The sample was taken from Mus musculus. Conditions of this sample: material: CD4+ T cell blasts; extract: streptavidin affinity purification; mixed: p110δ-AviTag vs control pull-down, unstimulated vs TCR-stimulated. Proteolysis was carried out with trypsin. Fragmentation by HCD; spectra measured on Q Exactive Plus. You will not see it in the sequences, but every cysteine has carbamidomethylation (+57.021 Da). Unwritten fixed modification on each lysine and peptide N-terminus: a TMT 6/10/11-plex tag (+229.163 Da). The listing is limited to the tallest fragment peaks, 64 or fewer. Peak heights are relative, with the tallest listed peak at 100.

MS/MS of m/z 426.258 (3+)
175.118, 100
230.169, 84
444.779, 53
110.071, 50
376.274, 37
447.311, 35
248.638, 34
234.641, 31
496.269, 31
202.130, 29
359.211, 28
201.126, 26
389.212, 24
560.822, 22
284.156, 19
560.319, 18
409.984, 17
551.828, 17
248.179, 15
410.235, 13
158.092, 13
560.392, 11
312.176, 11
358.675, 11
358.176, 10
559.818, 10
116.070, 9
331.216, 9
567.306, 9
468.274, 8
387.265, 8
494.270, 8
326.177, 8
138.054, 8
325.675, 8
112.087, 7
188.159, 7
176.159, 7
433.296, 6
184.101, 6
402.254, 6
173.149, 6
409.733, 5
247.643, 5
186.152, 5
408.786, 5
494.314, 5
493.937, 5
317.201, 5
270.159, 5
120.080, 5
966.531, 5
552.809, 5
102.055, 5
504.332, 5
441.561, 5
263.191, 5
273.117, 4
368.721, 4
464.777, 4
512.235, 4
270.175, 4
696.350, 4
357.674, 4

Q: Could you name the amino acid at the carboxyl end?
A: Arginine, R.

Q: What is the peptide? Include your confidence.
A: SVKDVDR (95%)

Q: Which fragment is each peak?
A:
y1: 175.118
tag ion: 230.169
b4(2+): 444.779
y3: 389.212
b6(2+): 551.828
y1-NH3: 158.092
b3(2+): 387.265
immonium R-NH3: 112.087
b5(2+): 494.314
b1: 317.201
y2-NH3: 273.117